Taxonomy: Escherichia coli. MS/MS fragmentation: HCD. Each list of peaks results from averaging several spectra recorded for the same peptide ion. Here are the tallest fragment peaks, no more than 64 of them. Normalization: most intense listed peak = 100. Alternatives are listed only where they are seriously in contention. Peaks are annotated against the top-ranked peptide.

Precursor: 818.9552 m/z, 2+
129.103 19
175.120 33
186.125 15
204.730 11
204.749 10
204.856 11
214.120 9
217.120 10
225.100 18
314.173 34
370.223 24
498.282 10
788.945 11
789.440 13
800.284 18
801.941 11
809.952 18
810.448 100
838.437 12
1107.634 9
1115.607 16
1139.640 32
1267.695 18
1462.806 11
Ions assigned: 175.120: y1, 1139.640: y10, 1267.695: y11, 214.120: b2, 370.223: b3, 498.282: b4, 1107.634: b10, 1462.806: b13, 186.125: a2, 809.952: precursor-H2O++, 810.448: precursor-NH3++, 225.100: int(SH)
What it could be: {"NVRQPVNIVSHFAR": "highly likely, 90%"}
Formula: C72H117N25O19
Monoisotopic mass: 1635.8958 Da
Taxon: Escherichia coli
Stretches of unproven order: N1-V2, P5-S10, H11-A13